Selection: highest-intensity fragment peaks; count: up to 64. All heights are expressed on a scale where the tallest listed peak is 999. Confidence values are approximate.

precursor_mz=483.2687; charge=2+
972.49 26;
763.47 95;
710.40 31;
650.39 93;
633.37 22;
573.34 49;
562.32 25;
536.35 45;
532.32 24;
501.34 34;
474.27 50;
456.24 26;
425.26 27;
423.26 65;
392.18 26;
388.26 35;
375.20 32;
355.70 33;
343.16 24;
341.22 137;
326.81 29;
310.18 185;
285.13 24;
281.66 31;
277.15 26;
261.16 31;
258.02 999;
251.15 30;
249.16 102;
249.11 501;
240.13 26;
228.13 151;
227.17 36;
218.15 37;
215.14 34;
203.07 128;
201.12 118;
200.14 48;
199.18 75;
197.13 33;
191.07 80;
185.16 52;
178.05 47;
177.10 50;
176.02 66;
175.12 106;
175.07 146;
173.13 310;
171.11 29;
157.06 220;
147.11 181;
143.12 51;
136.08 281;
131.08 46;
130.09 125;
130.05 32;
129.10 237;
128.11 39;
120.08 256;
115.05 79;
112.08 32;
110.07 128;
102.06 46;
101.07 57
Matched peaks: 147.11 -> y1 +K; 310.18 -> y2 +Y; 423.26 -> y3 +L; 536.35 -> y4 +L; 650.39 -> y5 +N; 763.47 -> y6 +L; 203.07 -> b2 +SD; 129.10 -> y1-H2O; 130.09 -> y1-NH3; 633.37 -> y5-NH3; 175.07 -> a2; 474.27 -> precursor-H2O^2; 341.22 -> int. LNL; 343.16 -> int. DLN; 456.24 -> int. DLNL; 136.08 -> imm(Y)
Proposed peptide: SDLNLLYK
Confidence: very high, 99%
PTMs: none; Elemental formula: C44H72N10O14; Theoretical neutral mass: 964.5229 Da; Precursor mass error: -0.1 ppm; Matched intensity: 29%; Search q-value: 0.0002; Precursor neutral mass: 964.523 Da
Another precursor seems to contribute: TVLYDFHVVNGGK, charge 3, m/z 483.59; its peaks: 201.12 -> b2; 261.16 -> y3; 375.20 -> y4; 573.34 -> y6; 710.40 -> y7; 972.49 -> y9

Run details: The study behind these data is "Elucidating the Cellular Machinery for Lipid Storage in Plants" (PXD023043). Material from Nicotiana benthamiana was analysed. Sample conditions: material: leaf GFP affinity capture eluate; extract: GFP-Trap pull-down, in-gel trypsin digest. The digesting enzyme was trypsin. The peptides were measured on Q Exactive.